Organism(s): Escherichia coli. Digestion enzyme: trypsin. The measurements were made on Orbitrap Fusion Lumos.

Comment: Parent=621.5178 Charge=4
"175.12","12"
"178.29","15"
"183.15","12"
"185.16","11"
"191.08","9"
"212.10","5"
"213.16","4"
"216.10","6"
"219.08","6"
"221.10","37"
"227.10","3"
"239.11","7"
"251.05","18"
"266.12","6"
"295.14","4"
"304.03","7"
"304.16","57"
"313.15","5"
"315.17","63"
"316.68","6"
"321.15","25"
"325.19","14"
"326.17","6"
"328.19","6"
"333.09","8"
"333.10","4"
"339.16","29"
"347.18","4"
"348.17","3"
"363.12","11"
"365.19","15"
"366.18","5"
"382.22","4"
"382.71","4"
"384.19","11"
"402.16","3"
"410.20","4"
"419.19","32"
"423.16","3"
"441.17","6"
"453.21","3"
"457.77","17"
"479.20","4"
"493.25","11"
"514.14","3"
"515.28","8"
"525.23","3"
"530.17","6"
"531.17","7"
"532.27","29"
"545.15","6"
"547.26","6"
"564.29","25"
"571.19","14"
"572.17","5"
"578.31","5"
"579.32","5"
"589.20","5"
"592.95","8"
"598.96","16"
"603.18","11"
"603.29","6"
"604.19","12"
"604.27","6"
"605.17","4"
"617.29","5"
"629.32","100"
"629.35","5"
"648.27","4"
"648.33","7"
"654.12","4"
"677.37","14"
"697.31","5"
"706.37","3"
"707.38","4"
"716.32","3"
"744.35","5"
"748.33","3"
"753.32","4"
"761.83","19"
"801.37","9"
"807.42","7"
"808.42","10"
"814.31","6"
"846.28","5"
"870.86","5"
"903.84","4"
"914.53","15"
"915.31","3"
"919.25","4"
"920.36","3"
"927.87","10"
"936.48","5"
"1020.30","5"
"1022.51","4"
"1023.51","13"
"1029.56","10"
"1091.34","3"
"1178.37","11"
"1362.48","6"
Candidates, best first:
#1 LNHQAISATHC[Carbamidomethyl]C[Carbamidomethyl]EC[Carbamidomethyl]GDPIDER | near certain
Modified residues: carbamidomethylation on C11, carbamidomethylation on C12 and carbamidomethylation on C14; Calculated monoisotopic mass: 2482.0424 Da; Matched intensity: 45%; Neutral mass: 2482.042 Da; Residues the ladder does not order: L1-H3, A8-T9, H10-C11
Fragment annotation: y1 at 175.12 | HQ internal at 266.12 | y2 at 304.16 | y5²⁺ at 315.17 | DPI internal at 326.17 | C[Carbamidomethyl]GD internal at 333.09 | b3-H2O at 347.18 | b3-NH3 at 348.17 | b3 at 365.19 | b7²⁺ at 382.71 | y3-NH3 at 402.16 | y3 at 419.19 | b4 at 493.25 | y4 at 532.27 | b5-NH3 at 547.26 | b5 at 564.29 | b11²⁺ at 617.29 | y5 at 629.32 | b6 at 677.37 | b12²⁺ at 697.31 | y6 at 744.35 | b13-NH3²⁺ at 753.32 | b13²⁺ at 761.83 | y7 at 801.37 | y15²⁺ at 903.84 | b16²⁺ at 927.87 | b9 at 936.48